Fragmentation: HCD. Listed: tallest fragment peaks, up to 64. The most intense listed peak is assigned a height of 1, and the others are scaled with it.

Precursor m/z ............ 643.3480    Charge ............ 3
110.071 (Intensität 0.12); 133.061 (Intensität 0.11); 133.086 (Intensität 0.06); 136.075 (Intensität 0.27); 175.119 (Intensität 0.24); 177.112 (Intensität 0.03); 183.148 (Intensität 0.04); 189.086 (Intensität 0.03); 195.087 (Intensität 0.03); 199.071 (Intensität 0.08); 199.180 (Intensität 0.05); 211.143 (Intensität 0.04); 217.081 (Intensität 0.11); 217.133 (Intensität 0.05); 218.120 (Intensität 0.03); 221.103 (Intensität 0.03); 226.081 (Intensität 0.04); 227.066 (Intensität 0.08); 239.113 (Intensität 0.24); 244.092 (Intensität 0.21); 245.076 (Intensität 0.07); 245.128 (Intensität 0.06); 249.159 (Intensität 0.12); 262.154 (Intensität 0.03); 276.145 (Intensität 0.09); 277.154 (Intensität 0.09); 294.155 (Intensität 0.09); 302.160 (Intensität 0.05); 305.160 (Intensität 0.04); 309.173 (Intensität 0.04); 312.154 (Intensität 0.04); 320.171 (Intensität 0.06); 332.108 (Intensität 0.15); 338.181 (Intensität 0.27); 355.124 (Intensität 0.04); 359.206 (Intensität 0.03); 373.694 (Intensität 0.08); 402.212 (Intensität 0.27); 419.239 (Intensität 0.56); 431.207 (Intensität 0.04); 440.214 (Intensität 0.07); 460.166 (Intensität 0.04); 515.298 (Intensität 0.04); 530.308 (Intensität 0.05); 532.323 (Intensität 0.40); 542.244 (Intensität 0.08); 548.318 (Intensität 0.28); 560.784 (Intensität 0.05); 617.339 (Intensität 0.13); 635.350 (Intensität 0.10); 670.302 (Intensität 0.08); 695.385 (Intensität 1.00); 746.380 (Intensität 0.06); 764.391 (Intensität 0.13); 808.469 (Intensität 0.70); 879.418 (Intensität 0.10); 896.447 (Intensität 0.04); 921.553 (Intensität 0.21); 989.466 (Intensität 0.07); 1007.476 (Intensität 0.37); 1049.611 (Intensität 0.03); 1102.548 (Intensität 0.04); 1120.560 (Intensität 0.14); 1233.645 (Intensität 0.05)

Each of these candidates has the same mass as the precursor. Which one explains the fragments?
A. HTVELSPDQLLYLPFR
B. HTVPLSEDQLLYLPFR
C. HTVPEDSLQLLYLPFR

B
Matches among the b and y ions: 17 for A, 19 for B and 17 for C.

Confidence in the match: confident
Peak annotations:
- immonium H, 110.071
- immonium Y, 136.075
- y1, 175.119
- PL-CO internal, 183.148
- SE-CO internal, 189.086
- SE-H2O internal, 199.071
- PL internal, 211.143
- SE internal, 217.081
- PF-CO internal, 217.133
- b4^2+, 218.120
- b2-H2O, 221.103
- ED-H2O internal, 227.066
- b2, 239.113
- DQ internal, 244.092
- ED internal, 245.076
- PF internal, 245.128
- LY-CO internal, 249.159
- LY internal, 277.154
- y2-NH3, 305.160
- b6-H2O^2+, 309.173
- b3-H2O, 320.171
- SED internal, 332.108
- b3, 338.181
- b7-H2O^2+, 373.694
- y3-NH3, 402.212
- y3, 419.239
- b8-H2O^2+, 431.207
- b8^2+, 440.214
- SEDQ internal, 460.166
- y4-NH3, 515.298
- b5-H2O, 530.308
- y4, 532.323
- PLSED internal, 542.244
- b5, 548.318
- b10^2+, 560.784
- b6, 635.350
- PLSEDQ internal, 670.302
- y5, 695.385
- b7-H2O, 746.380
- b7, 764.391
- y6, 808.469
- b8, 879.418
- y7, 921.553
- b9-H2O, 989.466
- b9, 1007.476
- y8, 1049.611
- b10-H2O, 1102.548
- b10, 1120.560
- b11, 1233.645